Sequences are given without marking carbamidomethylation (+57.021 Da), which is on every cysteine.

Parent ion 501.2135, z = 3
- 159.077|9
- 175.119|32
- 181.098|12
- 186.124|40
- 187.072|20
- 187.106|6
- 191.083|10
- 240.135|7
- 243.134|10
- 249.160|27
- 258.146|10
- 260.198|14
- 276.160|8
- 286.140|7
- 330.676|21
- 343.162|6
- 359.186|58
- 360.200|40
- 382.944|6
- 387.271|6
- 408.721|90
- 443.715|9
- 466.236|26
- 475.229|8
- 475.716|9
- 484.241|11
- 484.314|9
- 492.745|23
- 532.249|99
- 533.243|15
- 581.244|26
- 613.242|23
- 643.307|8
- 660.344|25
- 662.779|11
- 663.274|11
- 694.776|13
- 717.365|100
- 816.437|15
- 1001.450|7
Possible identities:
1) IYCDGGRPCM[+15.9949]EK: 90%
Modifications: oxidation on M10
Precursor error: +1.8 ppm
Matched intensity: 15%
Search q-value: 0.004
Precursor neutral mass: 1500.619 Da
Order not shown by the fragments: C3-D4, G5-M10, E11-K12
Marked peaks: a2 at 249.16, y2-H2O at 258.15, y2 at 276.16, y8-CH4SO^2+ at 443.72, y8^2+ at 475.72, y10-CH4SO^2+ at 581.24, y10^2+ at 613.24, y11^2+ at 694.78, y9-CH4SO at 1001.45

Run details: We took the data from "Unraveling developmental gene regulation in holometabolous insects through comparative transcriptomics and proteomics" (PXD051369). Source species: Bombyx mori. Conditions of this sample: material: whole animal; time: pupa, day 3 post-pupation; stage: pupa. Protease for the digest: trypsin. Note that the data were acquired on Orbitrap Exploris 480 with HCD fragmentation.